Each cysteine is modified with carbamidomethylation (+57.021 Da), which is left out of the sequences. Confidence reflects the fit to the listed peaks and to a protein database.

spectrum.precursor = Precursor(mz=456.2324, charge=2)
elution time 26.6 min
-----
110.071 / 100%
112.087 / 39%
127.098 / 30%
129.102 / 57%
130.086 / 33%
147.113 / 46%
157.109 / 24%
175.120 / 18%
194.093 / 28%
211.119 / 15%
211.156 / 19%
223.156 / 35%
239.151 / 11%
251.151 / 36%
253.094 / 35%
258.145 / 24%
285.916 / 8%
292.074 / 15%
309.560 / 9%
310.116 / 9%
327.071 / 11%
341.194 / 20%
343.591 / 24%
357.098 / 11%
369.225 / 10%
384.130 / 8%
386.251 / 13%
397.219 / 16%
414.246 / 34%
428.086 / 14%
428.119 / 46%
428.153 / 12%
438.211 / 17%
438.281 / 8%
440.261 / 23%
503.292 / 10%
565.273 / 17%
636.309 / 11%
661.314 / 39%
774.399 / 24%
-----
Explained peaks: 147.113: y1 +K, 661.314: y6, 774.399: y7 +L, 251.151: b2 +HL, 565.273: b5 +ANE, 636.309: b6 +A, 129.102: y1-18, 130.086: y1-17, 258.145: y2-18, 223.156: a2, 110.071: immonium H
Best hit: HLANEAEK [0.99]
Calculated mass: 910.4508 Da
Mass error: -0.7 ppm
Intensity explained: 44%
Backbone bonds with an ion: 5 of 7
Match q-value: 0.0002
Precursor neutral mass: 910.450 Da
Stretches of unproven order: A3-E5

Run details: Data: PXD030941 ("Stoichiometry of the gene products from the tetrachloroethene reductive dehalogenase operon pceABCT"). The biological source of the sample is Dehalobacter restrictus. The proteins were cleaved with trypsin. The spectra come from Orbitrap Exploris 480, and fragmentation was by HCD.